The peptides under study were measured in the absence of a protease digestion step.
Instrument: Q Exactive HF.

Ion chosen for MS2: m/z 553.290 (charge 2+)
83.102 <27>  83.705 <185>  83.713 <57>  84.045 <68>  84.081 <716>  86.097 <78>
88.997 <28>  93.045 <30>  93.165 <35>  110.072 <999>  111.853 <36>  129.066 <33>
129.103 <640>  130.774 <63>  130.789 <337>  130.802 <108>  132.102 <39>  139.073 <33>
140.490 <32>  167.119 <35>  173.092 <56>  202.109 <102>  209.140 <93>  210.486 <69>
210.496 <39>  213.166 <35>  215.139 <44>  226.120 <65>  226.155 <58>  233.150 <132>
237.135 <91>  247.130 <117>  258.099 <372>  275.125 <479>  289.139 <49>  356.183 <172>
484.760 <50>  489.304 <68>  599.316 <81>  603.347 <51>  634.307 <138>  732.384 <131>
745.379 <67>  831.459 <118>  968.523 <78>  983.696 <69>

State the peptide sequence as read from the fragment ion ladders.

Precursor at m/z 553.290 and 2+, hence neutral mass 1104.565 Da.

Start at 19.018 (water plus a proton) and follow the y series from the C-terminus:
y1 132.102: +113.084 = L/I
y2 233.150: +101.048 = T
y(n) 489.304: +256.154 = a gap that fits K + Q (order open)
y(n) 603.347: +114.043 = N
y(n) 732.384: +129.037 = E
y(n) 831.459: +99.075 = V
y(n) 968.523: +137.064 = H
MH+ exceeds the last y ion by 137.05, corresponding to H

With a proton (1.007) as the starting point, the b ladder from the N-terminus reads:
b2 275.125: +274.118 = a gap consistent with H + H
b(n) 745.379: +470.254 = a gap (residues unknown)

b 745.379 plus y 489.304 differs from the neutral mass plus two protons by 128.10 = K
b 745.379 plus y 233.150 differs from the neutral mass plus two protons by 128.05 = a gap that fits Q, or A + G (order open)

So far the sequence reads HHVENK[gap 128.05]TL, with masses in place of the unread parts. L stands for leucine or isoleucine, which have the same mass.

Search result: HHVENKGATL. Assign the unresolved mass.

128.05 Da is GA, whose residues add up to 128.059.
Total: 1104.568 Da calculated, 1104.565 Da from the precursor.

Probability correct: 99%
Assignments:
132.102: y(1)
233.150: y(2)
489.304: y(5)
603.347: y(6)
732.384: y(7)
831.459: y(8)
968.523: y(9)
484.760: y(9) 2+
275.125: b(2)
745.379: b(6)
215.139: y(2)-H2O
356.183: b(3)-H2O
247.130: a(2)
129.066: int(GA)
173.092: int(AT)
209.140: int(HV-CO)
237.135: int(HV)
84.045: imm E-H2O
84.081: imm K-NH3
86.097: imm L/I
110.072: imm H